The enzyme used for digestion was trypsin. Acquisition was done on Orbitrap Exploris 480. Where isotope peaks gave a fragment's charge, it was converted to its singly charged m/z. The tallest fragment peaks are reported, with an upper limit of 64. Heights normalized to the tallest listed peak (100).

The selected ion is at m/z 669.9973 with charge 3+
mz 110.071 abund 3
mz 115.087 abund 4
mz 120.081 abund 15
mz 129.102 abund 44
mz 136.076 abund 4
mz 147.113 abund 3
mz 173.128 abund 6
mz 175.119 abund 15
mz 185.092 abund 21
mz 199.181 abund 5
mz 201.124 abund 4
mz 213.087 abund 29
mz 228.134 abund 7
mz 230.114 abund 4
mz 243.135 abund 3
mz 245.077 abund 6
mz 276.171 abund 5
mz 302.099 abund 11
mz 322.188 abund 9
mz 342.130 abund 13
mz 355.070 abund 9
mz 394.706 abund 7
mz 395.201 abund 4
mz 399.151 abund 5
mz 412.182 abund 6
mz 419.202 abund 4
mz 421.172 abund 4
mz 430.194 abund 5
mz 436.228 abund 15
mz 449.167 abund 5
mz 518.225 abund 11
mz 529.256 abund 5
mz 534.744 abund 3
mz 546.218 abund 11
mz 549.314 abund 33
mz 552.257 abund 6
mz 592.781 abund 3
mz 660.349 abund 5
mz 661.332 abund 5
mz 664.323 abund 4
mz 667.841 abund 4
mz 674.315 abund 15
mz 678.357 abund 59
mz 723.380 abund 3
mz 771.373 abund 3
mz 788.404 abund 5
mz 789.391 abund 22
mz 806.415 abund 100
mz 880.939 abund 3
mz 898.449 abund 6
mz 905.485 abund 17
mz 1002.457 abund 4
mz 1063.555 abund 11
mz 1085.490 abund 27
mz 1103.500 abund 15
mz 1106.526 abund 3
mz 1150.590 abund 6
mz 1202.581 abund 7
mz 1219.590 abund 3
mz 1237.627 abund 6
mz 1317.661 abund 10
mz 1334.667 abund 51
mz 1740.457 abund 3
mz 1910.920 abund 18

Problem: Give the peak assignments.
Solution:
Imm-F: 120.081
internal TV-CO: 173.128
y1: 175.119
a2: 185.092
internal TV: 201.124
b2: 213.087
internal VQ: 228.134
internal EL: 243.135
internal DE: 245.077
internal FK: 276.171
internal DEG: 302.099
y2: 322.188
b3: 342.130
y6-H2O++: 394.706
y6-NH3++: 395.201
b4: 399.151
y3-NH3: 419.202
internal PSSGT: 430.194
y3: 436.228
internal DEGF: 449.167
a5: 518.225
b5: 546.218
y4: 549.314
b11++: 552.257
b12-H2O++: 592.781
y5-H2O: 660.349
y5-NH3: 661.332
parent-NH3+++: 664.323
y12++: 667.841
b6: 674.315
y5: 678.357
y13-NH3++: 723.380
b7: 771.373
y6-H2O: 788.404
y6-NH3: 789.391
y6: 806.415
y16++: 898.449
y7: 905.485
b10: 1002.457
y9: 1063.555
b11-H2O: 1085.490
b11: 1103.500
y10: 1150.590
b12: 1202.581
y11: 1237.627
y12: 1334.667
y17: 1910.920

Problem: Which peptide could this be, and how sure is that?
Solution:
* PDEGFKPSSGTVQELNFR (99%)

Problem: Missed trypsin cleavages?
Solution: Missed cleavages: none.